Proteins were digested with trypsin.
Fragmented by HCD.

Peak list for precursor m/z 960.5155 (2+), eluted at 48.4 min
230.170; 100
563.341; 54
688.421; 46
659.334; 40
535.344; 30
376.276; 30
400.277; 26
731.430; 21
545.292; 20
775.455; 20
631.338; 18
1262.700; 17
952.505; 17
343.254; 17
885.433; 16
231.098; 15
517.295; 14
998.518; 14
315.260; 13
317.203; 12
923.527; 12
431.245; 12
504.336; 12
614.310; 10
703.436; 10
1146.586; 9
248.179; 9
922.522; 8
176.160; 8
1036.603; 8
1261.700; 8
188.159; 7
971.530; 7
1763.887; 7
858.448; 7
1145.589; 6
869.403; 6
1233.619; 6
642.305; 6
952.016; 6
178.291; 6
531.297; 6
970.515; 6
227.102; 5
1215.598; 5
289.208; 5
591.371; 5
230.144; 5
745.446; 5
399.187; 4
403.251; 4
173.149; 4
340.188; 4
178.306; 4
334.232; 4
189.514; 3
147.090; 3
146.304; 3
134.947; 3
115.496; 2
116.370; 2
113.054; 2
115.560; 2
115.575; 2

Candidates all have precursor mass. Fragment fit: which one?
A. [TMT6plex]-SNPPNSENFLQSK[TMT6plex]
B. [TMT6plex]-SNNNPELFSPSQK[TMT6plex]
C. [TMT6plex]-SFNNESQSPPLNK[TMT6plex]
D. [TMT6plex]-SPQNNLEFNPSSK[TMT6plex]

B; [TMT6plex]-SNNNPELFSPSQK[TMT6plex]. Per candidate, the matched b and y ions number 4 for A, 14 for B, 2 for C and 2 for D.

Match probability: 99%
Explained peaks:
230.170,tag ion
289.208,a1+
317.203,b1+
340.188,int. PEL
376.276,y1+
403.251,a2+
431.245,b2+
504.336,y2+
517.295,a3+
545.292,b3+
591.371,y3+
631.338,a4+
642.305,b4-NH3+
659.334,b4+
688.421,y4+
775.455,y5+
885.433,b6+
922.522,y6+
952.016,precursor-NH3++
970.515,a7+
998.518,b7+
1145.589,b8+
1146.586,b8+ M+1
1215.598,b9-NH3+
1261.700,y9+